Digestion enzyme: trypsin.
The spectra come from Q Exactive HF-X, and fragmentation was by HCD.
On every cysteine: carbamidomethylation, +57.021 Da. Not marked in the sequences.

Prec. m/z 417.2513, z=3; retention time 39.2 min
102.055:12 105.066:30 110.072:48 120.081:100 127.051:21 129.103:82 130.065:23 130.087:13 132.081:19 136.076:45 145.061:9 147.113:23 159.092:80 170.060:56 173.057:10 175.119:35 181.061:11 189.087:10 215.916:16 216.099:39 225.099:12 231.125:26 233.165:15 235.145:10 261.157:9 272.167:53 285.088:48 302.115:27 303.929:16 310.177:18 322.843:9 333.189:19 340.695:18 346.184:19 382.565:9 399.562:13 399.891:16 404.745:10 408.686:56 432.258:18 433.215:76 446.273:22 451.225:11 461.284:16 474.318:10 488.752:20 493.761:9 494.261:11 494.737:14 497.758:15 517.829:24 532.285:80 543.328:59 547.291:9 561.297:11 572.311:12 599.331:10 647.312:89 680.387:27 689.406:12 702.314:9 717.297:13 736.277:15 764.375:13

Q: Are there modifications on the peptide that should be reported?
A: No, there is none to report.

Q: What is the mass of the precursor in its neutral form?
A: The neutral mass is 1248.732 Da, from (m/z − 1.00728) × 3.

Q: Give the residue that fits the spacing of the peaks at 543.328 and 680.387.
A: Here the gap is 137.059, a match for histidine (H) with its residue mass of 137.059.

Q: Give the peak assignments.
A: 175.119 (y1); 446.273 (y4); 543.328 (y5); 272.167 (y5++); 680.387 (y6); 340.695 (y6++); 404.745 (y7++); 461.284 (y8++); 517.829 (y9++); 216.099 (b2); 689.406 (b6-H2O); 110.072 (immonium H)

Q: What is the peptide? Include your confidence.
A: SQILKHPSLAR
Conf.: confident, 99%
Probable co-eluting peptide: WDVSGNR, charge 2, m/z 417.20; its peaks: 302.115 (b2); 346.184 (y3); 433.215 (y4); 532.285 (y5); 647.312 (y6)